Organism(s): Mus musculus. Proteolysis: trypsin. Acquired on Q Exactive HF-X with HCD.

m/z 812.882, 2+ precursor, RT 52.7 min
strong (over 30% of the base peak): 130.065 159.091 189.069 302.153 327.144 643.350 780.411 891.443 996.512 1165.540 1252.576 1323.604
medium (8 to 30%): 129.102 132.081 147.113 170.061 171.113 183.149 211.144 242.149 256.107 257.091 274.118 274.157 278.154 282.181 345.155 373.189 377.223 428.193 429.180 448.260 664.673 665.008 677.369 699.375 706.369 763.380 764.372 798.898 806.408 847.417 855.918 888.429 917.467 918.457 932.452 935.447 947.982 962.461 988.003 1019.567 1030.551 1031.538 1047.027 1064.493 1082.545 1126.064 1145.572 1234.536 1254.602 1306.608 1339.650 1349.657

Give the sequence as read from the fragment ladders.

The precursor at m/z 812.882 with charge 2+ has a neutral mass of 1623.749 Da.

For the y series, read from the C-terminus and start from water plus a proton (19.018):
y1 147.113: +128.095 = K
y2 278.154: +131.041 = M
y3 377.223: +99.069 = V
y4 448.260: +71.037 = A
y6 677.369: +229.109 = a gap that fits Q + T (order open)
y7 806.408: +129.039 = E
y8 935.447: +129.039 = E
y9 1064.493: +129.046 = E
y10 1165.540: +101.047 = T
y11 1252.576: +87.036 = S
y12 1323.604: +71.028 = A
MH+ minus the last y ion: 301.15 = residues left unassigned

Series: b; read from: N-terminus; start: a proton (1.007):
b2 189.069: +188.062 = a gap that fits G + M, or S + T (order open)
b3 302.153: +113.084 = L/I
b4 373.189: +71.036 = A

The steps fix (188.062 Da)LASTEEE(229.109 Da)AVMK, where a mass stands for residues that they leave open. Read L as L or I.

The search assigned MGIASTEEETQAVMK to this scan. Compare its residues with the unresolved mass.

188.062 Da is MG, whose residues add up to 188.062.
229.109 Da is TQ, whose residues add up to 229.106.
Total: 1623.748 Da calculated, 1623.749 Da from the precursor.

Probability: 99%
Fragment ions: y1 at 147.113; y2 at 278.154; y3 at 377.223; y4 at 448.260; y6 at 677.369; y7 at 806.408; y8 at 935.447; y9 at 1064.493; y10 at 1165.540; y11 at 1252.576; y12 at 1323.604; b2 at 189.069; b3 at 302.153; b4 at 373.189; y1-H2O at 129.102; a3 at 274.157; GIA internal at 242.149